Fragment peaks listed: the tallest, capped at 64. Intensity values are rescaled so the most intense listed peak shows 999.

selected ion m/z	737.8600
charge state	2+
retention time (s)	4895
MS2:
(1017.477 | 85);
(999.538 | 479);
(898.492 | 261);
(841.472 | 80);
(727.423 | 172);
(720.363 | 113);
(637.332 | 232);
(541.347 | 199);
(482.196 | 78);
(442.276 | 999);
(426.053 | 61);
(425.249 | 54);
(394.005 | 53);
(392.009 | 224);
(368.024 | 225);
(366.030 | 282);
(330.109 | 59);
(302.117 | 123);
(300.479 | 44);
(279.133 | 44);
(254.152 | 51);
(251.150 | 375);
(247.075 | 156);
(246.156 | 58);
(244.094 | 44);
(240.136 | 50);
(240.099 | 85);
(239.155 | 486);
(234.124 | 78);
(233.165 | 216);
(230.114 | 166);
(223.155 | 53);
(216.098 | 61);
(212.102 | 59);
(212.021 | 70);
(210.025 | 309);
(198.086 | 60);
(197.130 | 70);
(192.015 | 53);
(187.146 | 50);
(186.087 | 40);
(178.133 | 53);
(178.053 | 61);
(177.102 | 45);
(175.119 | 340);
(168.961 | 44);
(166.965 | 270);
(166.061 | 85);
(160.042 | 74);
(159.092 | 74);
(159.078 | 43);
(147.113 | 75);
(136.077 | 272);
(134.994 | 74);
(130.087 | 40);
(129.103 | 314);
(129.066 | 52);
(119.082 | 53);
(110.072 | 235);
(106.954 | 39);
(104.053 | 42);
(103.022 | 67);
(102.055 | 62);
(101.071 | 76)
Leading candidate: MDTQTGNWVPVAR (prob. 99%)
Molecular formula: C63H99N19O20S; Source protein: Putative receptor mediating netrin-dependent axon guidance (A0A4D5S1A1); Taxon: Ixodes scapularis; Residues whose order the peaks leave open: M1-D2, T3-Q4, P10-V11
Identified fragments: 442.276 = y4, 999.538 = y9, 175.119 = y1, 898.492 = y8, 541.347 = y5, 727.423 = y6, 247.075 = b2, 841.472 = y7, 101.071 = imm(Q), 159.092 = imm(W), 330.109 = b3-H2O, 246.156 = y2, 425.249 = y4-NH3, 104.053 = imm(M)

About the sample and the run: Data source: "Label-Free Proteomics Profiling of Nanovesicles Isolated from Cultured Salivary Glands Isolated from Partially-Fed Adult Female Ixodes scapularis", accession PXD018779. The sample comes from Ixodes scapularis. Sample conditions: material: salivary gland extracellular vesicles; time: partially fed adult female, 24 hours ex vivo culture; medium: L15C300 vesicle-free medium; extract: sucrose gradient vesicle fraction. Proteins were subjected to digestion with trypsin. For these measurements the instrument was Q Exactive HF.